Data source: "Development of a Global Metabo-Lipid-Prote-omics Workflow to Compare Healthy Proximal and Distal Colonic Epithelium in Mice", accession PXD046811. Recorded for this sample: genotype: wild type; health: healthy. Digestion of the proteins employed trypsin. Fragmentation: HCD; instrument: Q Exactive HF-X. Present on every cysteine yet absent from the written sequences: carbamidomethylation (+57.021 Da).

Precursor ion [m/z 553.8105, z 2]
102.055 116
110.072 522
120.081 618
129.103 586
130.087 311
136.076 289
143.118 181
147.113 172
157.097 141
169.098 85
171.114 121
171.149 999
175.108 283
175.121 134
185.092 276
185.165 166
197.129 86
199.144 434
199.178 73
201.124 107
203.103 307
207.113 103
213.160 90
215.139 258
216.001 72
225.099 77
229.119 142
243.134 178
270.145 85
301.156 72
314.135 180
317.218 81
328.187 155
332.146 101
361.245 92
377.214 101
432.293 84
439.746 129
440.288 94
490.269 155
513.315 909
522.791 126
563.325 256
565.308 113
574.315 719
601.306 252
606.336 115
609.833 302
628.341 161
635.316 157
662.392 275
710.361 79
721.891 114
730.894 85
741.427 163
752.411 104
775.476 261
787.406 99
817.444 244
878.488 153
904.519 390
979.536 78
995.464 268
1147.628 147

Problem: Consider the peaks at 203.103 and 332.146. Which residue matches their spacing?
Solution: Peak-to-peak difference 129.043; matches glutamate (E), residue mass 129.043.

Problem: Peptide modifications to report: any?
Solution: No modifications to list.

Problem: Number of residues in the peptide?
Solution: Length: 10 residues.

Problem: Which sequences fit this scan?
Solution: TTELVMATLK
Confidence in the match: high, 99%
Alternatives: none in contention

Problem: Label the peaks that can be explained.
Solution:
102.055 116 E immonium
110.072 522 unknown
120.081 618 unknown
129.103 586 y1-H2O
130.087 311 y1-NH3
136.076 289 unknown
143.118 181 unknown
147.113 172 y1
157.097 141 unknown
169.098 85 unknown
171.114 121 unknown
171.149 999 unknown
175.108 283 a2
175.121 134 unknown
185.092 276 b2-H2O
185.165 166 unknown
197.129 86 unknown
199.144 434 unknown
199.178 73 unknown
201.124 107 unknown
203.103 307 b2
207.113 103 unknown
213.160 90 unknown
215.139 258 unknown
216.001 72 unknown
225.099 77 unknown
229.119 142 unknown
243.134 178 unknown
270.145 85 unknown
301.156 72 unknown
314.135 180 b3-H2O
317.218 81 unknown
328.187 155 unknown
332.146 101 b3
361.245 92 y3
377.214 101 unknown
432.293 84 unknown
439.746 129 unknown
440.288 94 unknown
490.269 155 unknown
513.315 909 unknown
522.791 126 unknown
563.325 256 y5
565.308 113 unknown
574.315 719 unknown
601.306 252 unknown
606.336 115 unknown
609.833 302 unknown
628.341 161 unknown
635.316 157 unknown
662.392 275 y6
710.361 79 unknown
721.891 114 unknown
730.894 85 unknown
741.427 163 unknown
752.411 104 unknown
775.476 261 y7
787.406 99 unknown
817.444 244 unknown
878.488 153 unknown
904.519 390 y8
979.536 78 unknown
995.464 268 unknown
1147.628 147 unknown
Likely co-fragmented peptide: VVEIAPATHLDPQLR [z=3] - y1 (175.12), b2 (199.14), b3 (328.19), y4 (513.32), y5 (628.34), y6 (741.43), y7 (878.49), y8 (979.54), y10 (1147.63)